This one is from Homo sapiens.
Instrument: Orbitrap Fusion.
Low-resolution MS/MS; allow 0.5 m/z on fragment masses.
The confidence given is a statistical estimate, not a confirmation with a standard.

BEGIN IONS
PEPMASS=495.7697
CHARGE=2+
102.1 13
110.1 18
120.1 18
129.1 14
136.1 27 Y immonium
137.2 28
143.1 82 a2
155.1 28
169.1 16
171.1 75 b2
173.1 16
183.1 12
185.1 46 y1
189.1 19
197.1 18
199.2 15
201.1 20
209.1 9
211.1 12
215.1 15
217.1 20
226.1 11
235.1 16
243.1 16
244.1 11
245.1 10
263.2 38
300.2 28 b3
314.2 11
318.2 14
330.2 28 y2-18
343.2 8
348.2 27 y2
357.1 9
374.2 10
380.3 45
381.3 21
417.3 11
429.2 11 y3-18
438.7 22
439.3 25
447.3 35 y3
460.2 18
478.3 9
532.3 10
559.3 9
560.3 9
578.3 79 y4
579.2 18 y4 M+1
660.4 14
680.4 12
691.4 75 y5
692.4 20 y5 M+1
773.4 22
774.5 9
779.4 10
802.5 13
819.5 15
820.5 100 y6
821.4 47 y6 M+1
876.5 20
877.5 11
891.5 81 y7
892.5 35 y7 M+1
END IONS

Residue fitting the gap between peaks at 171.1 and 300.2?
With a residue mass of 129.0, glutamate (E) matches the gap of 129.1.

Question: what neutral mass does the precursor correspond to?
The value is 989.525 Da, the product of (m/z − 1.00728) and 2.

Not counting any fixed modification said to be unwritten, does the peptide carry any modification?
Yes, the peptide is modified: a heavy SILAC label on R8.

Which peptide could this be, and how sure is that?
VAELMVYR[Label:13C(6)15N(4)]
Match confidence: 99%

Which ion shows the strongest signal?
The annotation at m/z 820.5 is y6, which stands for the last 6 residues (ELMVYR), charge 1+.

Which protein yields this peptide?
TELO2-interacting protein 1 homolog (TTI1, O43156), residues 268 to 275.

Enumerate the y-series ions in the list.
y1, y2, y3, y4, y5, y6 and y7.

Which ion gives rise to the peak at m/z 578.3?
That's y4 at m/z 578.3, in other words the last 4 residues (MVYR), charge 1+.